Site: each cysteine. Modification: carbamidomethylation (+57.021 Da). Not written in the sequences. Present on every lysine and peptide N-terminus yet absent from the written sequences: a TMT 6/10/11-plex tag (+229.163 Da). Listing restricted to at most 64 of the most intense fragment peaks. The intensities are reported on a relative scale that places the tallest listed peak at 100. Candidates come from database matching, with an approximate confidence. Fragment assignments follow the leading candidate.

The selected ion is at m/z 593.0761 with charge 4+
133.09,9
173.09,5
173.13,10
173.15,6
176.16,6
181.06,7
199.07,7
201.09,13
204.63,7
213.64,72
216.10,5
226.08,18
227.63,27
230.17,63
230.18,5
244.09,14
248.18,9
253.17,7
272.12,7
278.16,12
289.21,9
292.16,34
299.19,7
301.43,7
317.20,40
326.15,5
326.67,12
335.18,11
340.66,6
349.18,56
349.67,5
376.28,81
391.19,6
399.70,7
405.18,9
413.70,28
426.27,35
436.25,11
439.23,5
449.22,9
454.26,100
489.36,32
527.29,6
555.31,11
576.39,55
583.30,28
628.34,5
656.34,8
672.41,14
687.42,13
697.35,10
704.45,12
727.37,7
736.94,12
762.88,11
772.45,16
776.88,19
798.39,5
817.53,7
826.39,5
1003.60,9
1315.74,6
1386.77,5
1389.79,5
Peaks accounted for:
376.28 y1 +K
489.36 y2 +L
576.39 y3 +S
704.45 y4 +Q
817.53 y5 +I
1003.60 y7 +GE
672.41 y10 2+ +ALR
736.94 y11 2+ +E
772.45 y12 2+ +A
317.20 b1 +S
454.26 b2 +H
227.63 b2 2+
583.30 b3 +E
292.16 b3 2+
697.35 b4 +N
349.18 b4 2+
826.39 b5 +E
413.70 b5 2+
449.22 b6 2+ +A
776.88 b12 2+
687.42 y4-NH3
436.25 b2-H2O
340.66 b4-NH3 2+
405.18 b5-NH3 2+
289.21 a1
426.27 a2
555.31 a3
798.39 a5
173.09 int(EA-CO)
201.09 int(EA)
216.10 int(QS)
226.08 int(EN-H2O)
244.09 int(EN)
272.12 int(AEA)
230.17 whole tag
Putative peptide: SHENEAEALRGEIQSLK, probability 99%
Molecular formula: C95[13C]8H171N27[15N]2O34 | Error: +0.0 ppm | Share of listed intensity explained: 75% | Protein: Unconventional myosin-Va (Myo5a, Q99104) | Taxon: Mus musculus | Measured neutral mass: 2368.275 Da

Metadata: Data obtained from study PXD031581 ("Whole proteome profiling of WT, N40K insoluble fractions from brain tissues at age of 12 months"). Species: Mus musculus. Insoluble proteome of hippocampus from 12-month-old wild-type and N40K transgenic mice (splicing-related Alzheimer's disease model) was profiled to find protein changes in insoluble fractions. Samples were TMT-multiplexed and fractionated by basic pH reverse-phase chromatography before LC-MS/MS. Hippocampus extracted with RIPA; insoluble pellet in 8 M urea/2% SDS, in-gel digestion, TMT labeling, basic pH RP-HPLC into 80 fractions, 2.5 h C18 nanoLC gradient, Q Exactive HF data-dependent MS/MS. Sample details: run type: fraction series; material: hippocampus; time: 12 months of age; extract: RIPA-insoluble fraction (8 M urea, 2% SDS); tmt mix: wild type and N40K transgenic; fraction: 33. Peptides were produced with trypsin as the protease. Spectra from Q Exactive HF, fragmentation method HCD.